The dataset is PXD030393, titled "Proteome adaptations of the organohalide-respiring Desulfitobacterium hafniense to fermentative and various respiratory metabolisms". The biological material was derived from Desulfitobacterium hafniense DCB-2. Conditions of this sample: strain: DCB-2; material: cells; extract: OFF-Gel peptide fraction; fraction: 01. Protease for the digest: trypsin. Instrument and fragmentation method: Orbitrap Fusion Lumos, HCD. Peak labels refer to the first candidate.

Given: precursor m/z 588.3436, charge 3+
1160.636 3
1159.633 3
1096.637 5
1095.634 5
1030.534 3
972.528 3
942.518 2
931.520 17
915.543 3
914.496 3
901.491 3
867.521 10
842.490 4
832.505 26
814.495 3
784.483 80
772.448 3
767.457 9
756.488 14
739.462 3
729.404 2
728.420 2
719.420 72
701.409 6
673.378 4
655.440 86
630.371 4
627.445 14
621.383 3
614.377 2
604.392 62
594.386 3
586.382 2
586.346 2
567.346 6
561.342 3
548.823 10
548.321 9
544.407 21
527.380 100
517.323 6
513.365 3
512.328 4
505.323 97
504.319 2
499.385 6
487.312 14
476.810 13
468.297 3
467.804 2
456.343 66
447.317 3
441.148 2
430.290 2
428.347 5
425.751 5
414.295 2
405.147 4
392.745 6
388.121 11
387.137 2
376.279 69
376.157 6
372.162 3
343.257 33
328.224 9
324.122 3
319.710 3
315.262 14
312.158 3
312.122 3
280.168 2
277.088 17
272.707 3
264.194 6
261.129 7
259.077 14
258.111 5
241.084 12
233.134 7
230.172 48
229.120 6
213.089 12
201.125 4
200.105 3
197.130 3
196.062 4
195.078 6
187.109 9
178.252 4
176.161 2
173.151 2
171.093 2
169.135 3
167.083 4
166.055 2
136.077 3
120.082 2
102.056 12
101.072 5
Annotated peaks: 101.072 [immonium Q]; 102.056 [immonium E]; 200.105 [int. AQ]; 201.125 [int. LD-CO]; 229.120 [int. LD]; 230.172 [cleaved tag]; 233.134 [int. M(ox)L-CO]; 258.111 [int. QE]; 259.077 [int. EM(ox)-H2O]; 261.129 [int. M(ox)L]; 277.088 [int. EM(ox)]; 315.262 [a1]; 343.257 [b1]; 376.157 [int. M(ox)LD]; 376.279 [y1]; 387.137 [int. QEM(ox)-H2O]; 405.147 [int. QEM(ox)]; 428.347 [a2]; 456.343 [b2]; 487.312 [y2-H2O]; 499.385 [a3]; 505.323 [y2]; 527.380 [b3]; 586.382 [y3-H2O]; 604.392 [y3]; 627.445 [a4]; 655.440 [b4]; 701.409 [y4-H2O]; 719.420 [y4]; 756.488 [a5]; 767.457 [b5-NH3]; 784.483 [b5]; 814.495 [y5-H2O]; 832.505 [y5]; 867.521 [b6-CH4SO]; 914.496 [b6-NH3]; 915.543 [y6-CH4SO]; 931.520 [b6]; 1095.634 [b8-CH4SO]; 1096.637 [b8-CH4SO M+1]; 1159.633 [b8]; 1160.636 [b8 M+1]
Sequence: (tmt)-ILAQEM(ox)LDVEK(tmt)
Match confidence: 0.99
Mods: a TMT 6/10/11-plex tag on the N-terminus, oxidation on M6 and a TMT 6/10/11-plex tag on K11 | Chemical formula: C72[13C]8H137N15[15N]2O24S | Theoretical neutral mass: 1761.9952 Da | Mass error: +7.8 ppm | Matched intensity: 79% | Bond coverage: 10 of 10 | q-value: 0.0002 | Protein: Uncharacterized protein (Dhaf_2679, B8FW93) | Taxon: Desulfitobacterium hafniense | Observed mass: 1762.009 Da | Order taken from the database: none